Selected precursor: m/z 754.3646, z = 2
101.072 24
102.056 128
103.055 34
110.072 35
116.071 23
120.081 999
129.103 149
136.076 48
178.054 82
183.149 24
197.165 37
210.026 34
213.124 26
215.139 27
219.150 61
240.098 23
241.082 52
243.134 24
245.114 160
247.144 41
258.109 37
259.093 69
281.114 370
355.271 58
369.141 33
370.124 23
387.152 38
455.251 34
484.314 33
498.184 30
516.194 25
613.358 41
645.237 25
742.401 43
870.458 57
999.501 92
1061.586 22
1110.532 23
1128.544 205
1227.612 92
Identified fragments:
m/z 281.11: y2
m/z 355.27: b3
m/z 484.31: b4
m/z 613.36: b5
m/z 742.40: b6
m/z 870.46: b7
m/z 999.50: b8
m/z 1128.54: b9
m/z 1227.61: b10
m/z 1110.53: b9-H2O
m/z 215.14: internal-IE-CO
m/z 219.15: internal-VF-CO
m/z 240.10: internal-EQ-H2O
m/z 241.08: internal-EE-H2O
m/z 243.13: internal-IE
m/z 247.14: internal-VF
m/z 258.11: internal-EQ
m/z 259.09: internal-EE
m/z 369.14: internal-EEQ-H2O
m/z 387.15: internal-EEQ
m/z 516.19: internal-EEEQ
m/z 101.07: Q immonium
m/z 102.06: E immonium
m/z 120.08: F immonium
Candidates:
- KIIEEEQEEVFD: 99%
Mods: none
Formula: C66H102N14O26
Theoretical neutral mass: 1506.7090 Da
Mass error: +3.8 ppm
Neutral mass: 1506.715 Da
Order not fixed by the main ion series: K1-I3, F11-D12

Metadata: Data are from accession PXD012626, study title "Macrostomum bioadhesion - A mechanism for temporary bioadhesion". The sample material stems from Macrostomum lignano. The study identifies the proteins behind temporary adhesion in the flatworm Macrostomum lignano. Adhesive footprints from intact and tail-amputated worms, deglycosylated tail tissue, and lectin PNA pull-downs with blocked-lectin controls were analysed by LC-MS/MS after digestion with different proteases. Experimental condition: strain: DV1; material: tail tissue; extract: deglycosylated. Proteolysis: Lys-N. How were the spectra acquired? On Q Exactive, using HCD.